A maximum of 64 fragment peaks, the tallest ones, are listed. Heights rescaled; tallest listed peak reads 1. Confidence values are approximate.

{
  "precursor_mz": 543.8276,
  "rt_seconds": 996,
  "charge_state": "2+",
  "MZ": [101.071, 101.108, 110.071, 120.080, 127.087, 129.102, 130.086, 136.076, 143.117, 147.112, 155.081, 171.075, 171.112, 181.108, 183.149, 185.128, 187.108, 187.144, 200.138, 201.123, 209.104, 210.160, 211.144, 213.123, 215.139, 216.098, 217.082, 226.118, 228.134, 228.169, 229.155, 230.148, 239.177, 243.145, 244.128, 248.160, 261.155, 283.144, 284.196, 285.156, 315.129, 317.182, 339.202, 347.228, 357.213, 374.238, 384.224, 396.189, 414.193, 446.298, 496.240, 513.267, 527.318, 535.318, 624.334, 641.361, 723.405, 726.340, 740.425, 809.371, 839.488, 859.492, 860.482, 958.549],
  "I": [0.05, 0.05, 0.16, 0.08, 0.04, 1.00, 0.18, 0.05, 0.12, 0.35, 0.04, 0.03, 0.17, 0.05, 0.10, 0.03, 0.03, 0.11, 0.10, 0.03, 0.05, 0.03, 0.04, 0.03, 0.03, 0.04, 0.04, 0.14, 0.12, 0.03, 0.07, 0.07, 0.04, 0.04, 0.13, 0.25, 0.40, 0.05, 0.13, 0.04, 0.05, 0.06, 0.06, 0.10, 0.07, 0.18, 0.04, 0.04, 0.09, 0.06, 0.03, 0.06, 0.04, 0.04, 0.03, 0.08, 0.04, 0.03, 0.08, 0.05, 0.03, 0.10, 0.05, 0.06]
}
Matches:
- KVENAVVVTK [very high, 99%]
Precursor error: -3.5 ppm
Matched intensity: 50%
Backbone bonds with an ion: 7 of 9
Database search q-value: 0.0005
Labelled peaks: 101.11 = a1, 129.10 = y1-18, 130.09 = y1-17, 147.11 = y1, 210.16 = b2-18, 211.14 = b2-17, 228.17 = b2, 230.15 = y2-18, 248.16 = y2, 285.16 = internal-NAV, 315.13 = internal-ENA, 339.20 = b3-18, 347.23 = y3, 357.21 = b3, 384.22 = internal-NAVV, 414.19 = internal-VENA, 446.30 = y4, 535.32 = p-17(2+), 624.33 = b6-17, 641.36 = b6, 723.41 = b7-17, 740.43 = b7, 839.49 = b8, 859.49 = y8, 958.55 = y9

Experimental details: Protein digestion was performed with trypsin. Tandem mass spectra were obtained on Q Exactive by means of HCD fragmentation.